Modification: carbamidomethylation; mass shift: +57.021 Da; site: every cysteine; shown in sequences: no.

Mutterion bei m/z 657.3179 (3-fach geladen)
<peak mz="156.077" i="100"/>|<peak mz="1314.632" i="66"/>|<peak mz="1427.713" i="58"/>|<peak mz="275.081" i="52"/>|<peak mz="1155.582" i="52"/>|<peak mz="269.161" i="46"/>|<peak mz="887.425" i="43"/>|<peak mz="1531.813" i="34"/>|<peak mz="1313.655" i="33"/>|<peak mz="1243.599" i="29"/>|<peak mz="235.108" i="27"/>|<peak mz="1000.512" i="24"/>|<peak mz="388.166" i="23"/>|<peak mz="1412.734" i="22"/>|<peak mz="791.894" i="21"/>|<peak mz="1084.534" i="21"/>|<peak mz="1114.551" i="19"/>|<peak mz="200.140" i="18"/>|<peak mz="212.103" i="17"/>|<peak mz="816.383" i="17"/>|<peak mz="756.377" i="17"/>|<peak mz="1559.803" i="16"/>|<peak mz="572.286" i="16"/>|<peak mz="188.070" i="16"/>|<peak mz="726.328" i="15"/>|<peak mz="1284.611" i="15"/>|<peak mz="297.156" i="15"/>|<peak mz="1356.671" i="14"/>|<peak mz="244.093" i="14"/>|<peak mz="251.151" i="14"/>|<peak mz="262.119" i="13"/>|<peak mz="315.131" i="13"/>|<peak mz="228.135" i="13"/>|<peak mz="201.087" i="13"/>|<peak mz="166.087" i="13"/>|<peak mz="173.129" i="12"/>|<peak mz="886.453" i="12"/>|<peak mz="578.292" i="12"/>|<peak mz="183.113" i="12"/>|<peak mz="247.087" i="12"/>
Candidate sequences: {"NCLAENIAGSDRATIDIH": "good, 90%"}
Theoretical neutral mass: 1968.9323 Da; Precursor error: -0.2 ppm; Explained intensity: 38%; Bonds covered: 7 of 17; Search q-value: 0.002; Organism: Caenorhabditis elegans; Peptide ends: one end was not made by the enzyme
Peak assignments:
156.077 → y1
247.087 → a2
251.151 → y2-H2O
269.161 → y2
275.081 → b2
315.131 → internal AEN
388.166 → b3
578.292 → y11^2
756.377 → y14^2
791.894 → y15^2
1084.534 → y10
1155.582 → y11

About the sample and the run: The origin of the sample is Caenorhabditis elegans. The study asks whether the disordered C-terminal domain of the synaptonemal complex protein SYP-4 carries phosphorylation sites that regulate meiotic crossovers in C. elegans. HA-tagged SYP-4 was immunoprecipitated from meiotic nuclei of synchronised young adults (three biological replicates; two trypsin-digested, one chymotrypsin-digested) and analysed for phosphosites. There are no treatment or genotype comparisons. Conditions of this sample: strain: syp-4::ha(ie29); gfp::cosa-1(meIs8); genotype: HA-tagged SYP-4, GFP-tagged COSA-1; material: meiotic nuclei from germline; time: young adult (48 hours after L1); medium: peptone-enriched nematode growth medium with E. coli OP50; treatment: bait: anti-HA antibody (SYP-4::HA); extract: anti-HA immunoprecipitation, in-gel digestion. Proteolysis: chymotrypsin.